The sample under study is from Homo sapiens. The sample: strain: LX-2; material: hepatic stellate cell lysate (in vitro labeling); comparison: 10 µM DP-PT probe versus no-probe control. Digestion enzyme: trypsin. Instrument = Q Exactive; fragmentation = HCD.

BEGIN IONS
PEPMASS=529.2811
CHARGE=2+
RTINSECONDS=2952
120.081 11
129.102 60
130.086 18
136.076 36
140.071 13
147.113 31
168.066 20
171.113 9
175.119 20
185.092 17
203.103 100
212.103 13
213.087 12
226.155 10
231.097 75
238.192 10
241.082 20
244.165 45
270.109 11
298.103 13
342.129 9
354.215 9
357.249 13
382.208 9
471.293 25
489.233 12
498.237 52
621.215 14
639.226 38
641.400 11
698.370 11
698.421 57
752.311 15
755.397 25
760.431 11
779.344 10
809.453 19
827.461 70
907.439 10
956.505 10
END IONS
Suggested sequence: TEEGLGPNIK [very strong, 99%]
PTMs: none; Calculated mass: 1056.5451 Da; Matched intensity: 54%; Bonds covered: 6 of 9; Protein match: Dolichyl-diphosphooligosaccharide--protein glycosyltransferase subunit STT3B (STT3B, Q8TCJ2); Position in protein: 527-536; Taxon: Homo sapiens; Precursor neutral mass: 1056.548 Da; Order not shown by the fragments: L5-G6, P7-I9
Fragment matches:
mz,ion
129.102,y1-H2O
130.086,y1-NH3
147.113,y1
171.113,internal-GL
203.103,a2
212.103,internal-PN
213.087,b2-H2O
231.097,b2
342.129,b3-H2O
382.208,internal-LGPN
471.293,y4
641.400,y6
698.421,y7
809.453,y8-H2O
827.461,y8
956.505,y9